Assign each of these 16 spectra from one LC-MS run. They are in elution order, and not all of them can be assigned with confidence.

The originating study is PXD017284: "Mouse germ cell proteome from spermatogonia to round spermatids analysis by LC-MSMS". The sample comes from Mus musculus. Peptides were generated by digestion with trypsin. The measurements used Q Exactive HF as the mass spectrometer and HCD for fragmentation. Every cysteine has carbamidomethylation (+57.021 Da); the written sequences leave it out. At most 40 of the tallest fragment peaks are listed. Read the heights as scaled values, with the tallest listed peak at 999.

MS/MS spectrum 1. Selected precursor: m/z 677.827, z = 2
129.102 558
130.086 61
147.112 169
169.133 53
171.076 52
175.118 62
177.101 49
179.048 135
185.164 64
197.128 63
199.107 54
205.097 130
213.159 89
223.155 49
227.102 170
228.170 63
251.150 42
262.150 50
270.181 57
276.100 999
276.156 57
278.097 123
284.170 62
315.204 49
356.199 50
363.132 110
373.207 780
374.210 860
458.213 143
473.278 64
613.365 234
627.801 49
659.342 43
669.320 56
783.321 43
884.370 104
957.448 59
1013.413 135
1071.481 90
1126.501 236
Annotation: y(1) at 147.11; y(2) at 284.17; b(3) at 458.21; b(8) at 957.45; b(9) at 1071.48; y(1)-H2O at 129.10; y(1)-NH3 at 130.09; parent-NH3++ at 669.32
Assignment: RWN[+0.9840]SLPSDNHK
Reliability: likely, 65%

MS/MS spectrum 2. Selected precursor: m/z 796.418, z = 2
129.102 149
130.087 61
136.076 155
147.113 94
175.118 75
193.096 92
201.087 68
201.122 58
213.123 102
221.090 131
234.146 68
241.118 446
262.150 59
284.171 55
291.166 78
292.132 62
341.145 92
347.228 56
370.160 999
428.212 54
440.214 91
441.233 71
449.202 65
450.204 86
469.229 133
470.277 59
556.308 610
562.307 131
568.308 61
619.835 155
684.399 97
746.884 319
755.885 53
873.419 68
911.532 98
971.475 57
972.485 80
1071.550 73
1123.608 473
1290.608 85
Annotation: y(1) at 147.11; y(5) at 556.31; y(6) at 684.40; y(9) at 911.53; y(11) at 1123.61; y(11)++ at 562.31; b(2) at 241.12; b(3) at 370.16; b(4) at 469.23; y(1)-H2O at 129.10; y(1)-NH3 at 130.09; a(2) at 213.12; a(4) at 441.23; internal PDGA at 341.15; internal PDGAV at 440.21; internal PDGAVK at 568.31
Assignment: [+26.0157]-VDEVPDGAVKPPTNK
Reliability: toss-up, 45%

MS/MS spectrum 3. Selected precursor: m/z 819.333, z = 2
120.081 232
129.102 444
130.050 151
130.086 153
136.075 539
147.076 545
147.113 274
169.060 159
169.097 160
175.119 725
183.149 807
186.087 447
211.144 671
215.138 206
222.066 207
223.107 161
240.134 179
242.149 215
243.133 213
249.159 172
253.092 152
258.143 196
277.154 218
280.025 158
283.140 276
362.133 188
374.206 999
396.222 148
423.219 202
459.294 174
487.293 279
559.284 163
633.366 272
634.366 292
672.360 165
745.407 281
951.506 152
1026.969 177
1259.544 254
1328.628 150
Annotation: y(1) at 147.11; y(1)-H2O at 129.10; y(1)-NH3 at 130.09; b(3)-H2O at 362.13; a(2) at 223.11; imm(Y) at 136.08
Assignment: YSEMANDYECLNK at M+1
Reliability: toss-up, 60%

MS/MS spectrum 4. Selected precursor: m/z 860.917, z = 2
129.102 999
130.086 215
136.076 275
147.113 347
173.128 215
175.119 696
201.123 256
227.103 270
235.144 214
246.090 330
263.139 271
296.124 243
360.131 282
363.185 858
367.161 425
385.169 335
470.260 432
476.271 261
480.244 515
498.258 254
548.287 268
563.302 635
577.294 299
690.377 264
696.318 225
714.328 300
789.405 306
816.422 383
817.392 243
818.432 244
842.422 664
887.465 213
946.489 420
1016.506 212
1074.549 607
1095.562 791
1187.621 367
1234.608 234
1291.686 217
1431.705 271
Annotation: y(1) at 175.12; y(5) at 577.29; y(6) at 690.38; y(7) at 818.43; y(8) at 946.49; y(9) at 1074.55; y(10) at 1187.62; y(12) at 1431.71
Assignment: KCDELQQQLSSVER at M+1
Reliability: near certain, 99%
Share of listed intensity explained: 21% | Bond coverage: 8 of 13 | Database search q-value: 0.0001

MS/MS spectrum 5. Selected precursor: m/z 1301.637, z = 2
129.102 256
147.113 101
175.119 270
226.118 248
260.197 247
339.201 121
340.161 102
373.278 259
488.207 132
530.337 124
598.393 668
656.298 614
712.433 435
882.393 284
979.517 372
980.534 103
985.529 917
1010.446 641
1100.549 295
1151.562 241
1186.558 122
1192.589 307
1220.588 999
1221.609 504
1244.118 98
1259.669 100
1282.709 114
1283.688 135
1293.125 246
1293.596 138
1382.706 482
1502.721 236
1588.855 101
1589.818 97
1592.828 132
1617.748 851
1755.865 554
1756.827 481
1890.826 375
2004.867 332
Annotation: y(1) at 147.11; y(2) at 260.20; y(3) at 373.28; y(6) at 598.39; y(7) at 712.43; y(10) at 985.53; y(11) at 1100.55; y(14) at 1382.71; y(16) at 1592.83; y(24)++ at 1244.12; b(4) at 488.21; b(6) at 656.30; b(8) at 882.39; b(9) at 1010.45; b(11) at 1220.59; b(14) at 1502.72; b(15) at 1617.75; b(18) at 1890.83; b(19) at 2004.87; y(1)-H2O at 129.10; a(11) at 1192.59; parent-NH3++ at 1293.13; internal QP at 226.12; internal QPL at 339.20; internal NPGA at 340.16
Assignment: DRESPAPEQPLPNAN[+0.9840]GTDNPGAILK
Reliability: near certain, 99%
Share of listed intensity explained: 73% | Bond coverage: 13 of 24 | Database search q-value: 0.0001

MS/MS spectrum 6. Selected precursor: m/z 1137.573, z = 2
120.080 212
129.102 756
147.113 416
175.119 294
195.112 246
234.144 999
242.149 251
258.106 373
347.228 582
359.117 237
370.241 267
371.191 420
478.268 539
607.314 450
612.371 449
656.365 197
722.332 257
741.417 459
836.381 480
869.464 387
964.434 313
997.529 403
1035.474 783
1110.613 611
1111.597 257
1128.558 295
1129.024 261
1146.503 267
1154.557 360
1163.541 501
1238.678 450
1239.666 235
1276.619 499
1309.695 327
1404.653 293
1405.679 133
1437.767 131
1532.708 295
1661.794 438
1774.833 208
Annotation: y(1) at 147.11; y(2) at 234.14; y(3) at 347.23; y(4) at 478.27; y(5) at 607.31; y(6) at 722.33; y(7) at 836.38; y(8) at 964.43; y(9) at 1035.47; y(10) at 1163.54; y(11) at 1276.62; y(12) at 1404.65; y(13) at 1532.71; y(14) at 1661.79; y(15) at 1774.83; b(3) at 370.24; b(5) at 612.37; b(6) at 741.42; b(7) at 869.46; b(8) at 997.53; b(9) at 1110.61; b(10) at 1238.68; b(11) at 1309.70; b(12) at 1437.77; y(1)-H2O at 129.10; y(10)-NH3 at 1146.50; parent-NH3++ at 1128.56; internal LQ at 242.15; internal QE at 258.11; internal NDE at 359.12; internal LQE at 371.19
Assignment: KLQELEQQLQAQNDEMLSK at M+1
Reliability: near certain, 99%
Share of listed intensity explained: 86% | Bond coverage: 16 of 18 | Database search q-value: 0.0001

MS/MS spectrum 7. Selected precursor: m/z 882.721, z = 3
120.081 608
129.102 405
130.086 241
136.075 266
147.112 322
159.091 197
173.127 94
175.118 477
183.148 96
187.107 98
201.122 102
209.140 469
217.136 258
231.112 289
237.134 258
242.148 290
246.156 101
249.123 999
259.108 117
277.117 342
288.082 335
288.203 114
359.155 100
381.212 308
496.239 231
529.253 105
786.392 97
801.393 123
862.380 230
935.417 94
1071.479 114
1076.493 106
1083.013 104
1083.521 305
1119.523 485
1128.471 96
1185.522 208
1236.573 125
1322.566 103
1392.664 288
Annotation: y(1) at 147.11; y(3) at 381.21; y(4) at 496.24; y(10) at 1185.52; y(11) at 1322.57; y(16)++ at 935.42; y(20)++ at 1128.47; b(2) at 277.12; y(1)-H2O at 129.10; y(1)-NH3 at 130.09; b(2)-H2O at 259.11; a(2) at 249.12; internal N[+0.9840]GD at 288.08; imm(F) at 120.08
Assignment: EFLN[+0.9840]GDVFSQNAHSCQNTVDFSK at M+1
Reliability: likely, 65%
Alternative assignments: EFLNGDVFSQN[+0.9840]AHSCQNTVDFSK at M+1 (long shot, 20%); EFLNGDVFSQ[+0.9840]NAHSCQNTVDFSK at M+1 (long shot, 5%)

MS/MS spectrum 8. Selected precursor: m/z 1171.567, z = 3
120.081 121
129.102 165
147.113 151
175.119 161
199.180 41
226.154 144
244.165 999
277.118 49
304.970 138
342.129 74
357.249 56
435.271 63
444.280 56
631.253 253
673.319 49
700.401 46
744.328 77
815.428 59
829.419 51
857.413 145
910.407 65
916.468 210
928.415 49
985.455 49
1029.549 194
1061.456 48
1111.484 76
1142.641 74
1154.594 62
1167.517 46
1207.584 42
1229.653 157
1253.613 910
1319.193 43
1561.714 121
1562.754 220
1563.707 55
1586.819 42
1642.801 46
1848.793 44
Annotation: y(1) at 147.11; y(2) at 244.17; y(3) at 357.25; y(4) at 444.28; y(6) at 700.40; y(7) at 815.43; y(8) at 916.47; y(9) at 1029.55; y(10) at 1142.64; y(11) at 1229.65; b(8) at 857.41; b(11) at 1154.59; y(1)-H2O at 129.10; y(2)-H2O at 226.15; a(2) at 199.18; a(8) at 829.42; internal PED at 342.13; internal PSSACQ at 631.25
Assignment: ILPSSACQPSLGVDSNPEDGEQSLLTDQQSIPK at M+2
Reliability: very likely, 90%
Share of listed intensity explained: 54% | Bond coverage: 12 of 32 | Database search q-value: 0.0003

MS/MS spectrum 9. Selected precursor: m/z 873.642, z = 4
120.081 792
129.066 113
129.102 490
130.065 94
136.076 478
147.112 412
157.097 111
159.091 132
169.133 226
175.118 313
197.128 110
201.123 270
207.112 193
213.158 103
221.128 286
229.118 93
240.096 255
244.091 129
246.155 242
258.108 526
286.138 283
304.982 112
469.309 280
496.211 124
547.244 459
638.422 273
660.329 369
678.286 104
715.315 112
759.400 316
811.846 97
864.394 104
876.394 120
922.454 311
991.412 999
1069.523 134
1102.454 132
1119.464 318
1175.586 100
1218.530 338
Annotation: y(1) at 175.12; y(4) at 547.24; y(5) at 678.29; y(8) at 991.41; y(8)++ at 496.21; y(9) at 1119.46; y(10) at 1218.53; y(9)-NH3 at 1102.45; b(3)-H2O at 258.11; imm(F) at 120.08
Assignment: SSTFSSFDNDIENHLIGGHNVVQPTDMEENR at M+2
Reliability: toss-up, 45%

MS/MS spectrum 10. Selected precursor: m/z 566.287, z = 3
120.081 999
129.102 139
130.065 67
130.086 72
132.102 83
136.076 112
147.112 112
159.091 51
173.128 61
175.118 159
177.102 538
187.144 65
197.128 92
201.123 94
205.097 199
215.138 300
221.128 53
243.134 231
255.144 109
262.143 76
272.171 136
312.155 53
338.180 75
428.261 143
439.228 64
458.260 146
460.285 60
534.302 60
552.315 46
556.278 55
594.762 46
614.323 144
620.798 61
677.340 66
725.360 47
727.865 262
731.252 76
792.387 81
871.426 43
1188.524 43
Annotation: y(1) at 175.12; y(2) at 272.17; y(4) at 428.26; y(6) at 614.32; y(11)++ at 620.80; y(12)++ at 677.34; y(13)++ at 727.87; y(14)++ at 792.39; b(2) at 243.13; y(2)-NH3 at 255.14; y(7)-NH3 at 725.36; a(2) at 215.14; internal TV-CO at 173.13; internal VP at 197.13; internal TV at 201.12; imm(F) at 120.08
Assignment: LETLETVFQGEGVPR and a sodium ion in place of a proton (+21.982 Da), position not fixed by the fragments
Reliability: very likely, 90%

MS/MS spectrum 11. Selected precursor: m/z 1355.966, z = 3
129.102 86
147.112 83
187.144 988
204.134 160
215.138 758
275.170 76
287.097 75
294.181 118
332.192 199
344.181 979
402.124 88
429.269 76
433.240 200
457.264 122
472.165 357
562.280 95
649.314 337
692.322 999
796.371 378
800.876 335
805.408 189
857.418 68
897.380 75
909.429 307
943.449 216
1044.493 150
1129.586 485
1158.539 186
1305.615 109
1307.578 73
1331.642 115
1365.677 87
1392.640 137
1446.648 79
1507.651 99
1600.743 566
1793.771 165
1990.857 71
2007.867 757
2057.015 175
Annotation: nothing assigned
Assignment: no reliable match

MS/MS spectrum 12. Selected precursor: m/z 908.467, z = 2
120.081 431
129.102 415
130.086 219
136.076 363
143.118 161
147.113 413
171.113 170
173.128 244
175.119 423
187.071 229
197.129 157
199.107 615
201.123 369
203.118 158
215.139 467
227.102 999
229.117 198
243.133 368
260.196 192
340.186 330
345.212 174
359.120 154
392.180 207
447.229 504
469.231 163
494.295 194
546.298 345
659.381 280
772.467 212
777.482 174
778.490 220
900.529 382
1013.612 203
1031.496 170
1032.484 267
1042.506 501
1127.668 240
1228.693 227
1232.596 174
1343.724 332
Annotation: y(1) at 175.12; y(4) at 447.23; y(5) at 546.30; y(6) at 659.38; y(7) at 772.47; y(8) at 900.53; y(9) at 1013.61; y(10) at 1127.67; y(11) at 1228.69; y(12) at 1343.72; b(4) at 359.12
Assignment: GDGELDTNLQLLVSGQR at M+1
Reliability: near certain, 99%
Share of listed intensity explained: 27% | Bond coverage: 11 of 16 | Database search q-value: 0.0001

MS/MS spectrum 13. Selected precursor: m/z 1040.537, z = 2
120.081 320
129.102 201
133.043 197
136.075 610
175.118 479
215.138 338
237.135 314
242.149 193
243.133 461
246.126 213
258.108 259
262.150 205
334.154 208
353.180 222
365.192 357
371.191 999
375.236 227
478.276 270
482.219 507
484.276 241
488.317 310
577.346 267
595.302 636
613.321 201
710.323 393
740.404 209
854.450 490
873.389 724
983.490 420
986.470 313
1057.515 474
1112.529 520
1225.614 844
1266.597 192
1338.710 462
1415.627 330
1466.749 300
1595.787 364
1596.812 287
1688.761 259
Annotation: y(1) at 175.12; y(2) at 262.15; y(3) at 375.24; y(4) at 488.32; y(6) at 740.40; y(8) at 983.49; y(9) at 1112.53; y(11) at 1338.71; y(12) at 1466.75; y(13) at 1595.79; b(2) at 243.13; b(3) at 371.19; b(4) at 484.28; b(5) at 613.32; b(7) at 854.45; b(10) at 1225.61; b(3)-H2O at 353.18; b(5)-H2O at 595.30; a(2) at 215.14; internal QL at 242.15; internal EQ at 258.11
Assignment: IEQLEQLLEENHDIISR at M+1
Reliability: near certain, 99%
Share of listed intensity explained: 57% | Bond coverage: 14 of 16 | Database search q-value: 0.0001

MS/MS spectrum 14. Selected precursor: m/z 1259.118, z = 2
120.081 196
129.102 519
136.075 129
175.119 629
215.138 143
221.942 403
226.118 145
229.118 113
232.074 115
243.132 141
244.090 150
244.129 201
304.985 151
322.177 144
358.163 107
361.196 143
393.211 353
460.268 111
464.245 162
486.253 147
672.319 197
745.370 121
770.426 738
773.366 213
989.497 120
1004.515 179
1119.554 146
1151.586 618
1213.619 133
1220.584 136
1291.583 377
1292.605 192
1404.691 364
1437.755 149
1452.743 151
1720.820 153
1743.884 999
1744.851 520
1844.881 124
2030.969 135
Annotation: y(1) at 175.12; y(2) at 361.20; y(3) at 460.27; y(8) at 1004.52; y(9) at 1119.55; y(12) at 1404.69; y(15) at 1743.88; y(18) at 2030.97; b(2) at 243.13; b(3) at 358.16; b(4) at 486.25; b(6) at 672.32; b(7) at 773.37; a(2) at 215.14; a(7) at 745.37
Assignment: LEDKGETPLELGDDCSLALVWR at M+1
Reliability: near certain, 99%
Share of listed intensity explained: 38% | Bond coverage: 11 of 21 | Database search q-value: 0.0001

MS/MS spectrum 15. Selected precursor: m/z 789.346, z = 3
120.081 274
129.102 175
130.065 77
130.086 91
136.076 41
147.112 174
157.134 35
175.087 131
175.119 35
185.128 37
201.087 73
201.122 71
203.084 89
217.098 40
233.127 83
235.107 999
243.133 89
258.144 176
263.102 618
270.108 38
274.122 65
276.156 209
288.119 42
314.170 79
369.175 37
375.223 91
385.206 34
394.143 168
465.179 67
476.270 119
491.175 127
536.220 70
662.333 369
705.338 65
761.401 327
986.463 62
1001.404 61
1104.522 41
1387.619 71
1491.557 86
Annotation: y(1) at 147.11; y(2) at 276.16; y(3) at 375.22; y(4) at 476.27; y(6) at 662.33; y(7) at 761.40; b(2) at 263.10; b(3) at 394.14; b(4) at 465.18; b(5) at 536.22; y(1)-H2O at 129.10; y(1)-NH3 at 130.09; y(2)-H2O at 258.14; a(2) at 235.11; internal AL-CO at 157.13; internal AL at 185.13; internal AE at 201.09; internal TV at 201.12; internal MA at 203.08; internal GET-H2O at 270.11; internal MAA at 274.12; internal GET at 288.12; internal DIVG at 385.21; internal PYDD at 491.18; imm(F) at 120.08; imm(Y) at 136.08
Assignment: DFMAALEAEPYDDIVGETVEK and an aluminium ion in place of three protons (+23.958 Da), position not fixed by the fragments
Reliability: very likely, 90%

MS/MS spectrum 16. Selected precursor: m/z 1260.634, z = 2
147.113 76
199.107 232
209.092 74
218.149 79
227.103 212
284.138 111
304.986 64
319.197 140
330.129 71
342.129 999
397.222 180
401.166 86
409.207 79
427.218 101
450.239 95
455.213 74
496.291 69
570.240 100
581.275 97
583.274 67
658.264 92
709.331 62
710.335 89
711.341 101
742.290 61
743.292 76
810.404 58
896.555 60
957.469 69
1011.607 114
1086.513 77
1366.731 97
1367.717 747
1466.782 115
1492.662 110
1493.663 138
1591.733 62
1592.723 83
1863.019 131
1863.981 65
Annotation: y(8) at 896.56; y(13) at 1367.72; y(14) at 1466.78; b(3) at 330.13; b(4) at 401.17; b(6) at 658.26; b(14)-NH3 at 1492.66; internal PWL at 397.22; internal PWLV at 496.29; b(14)-NH3 13C at 1493.66
Assignment: DDVAQEPWLVPGSN[+0.9840]DLLLEVGPR
Reliability: likely, 80%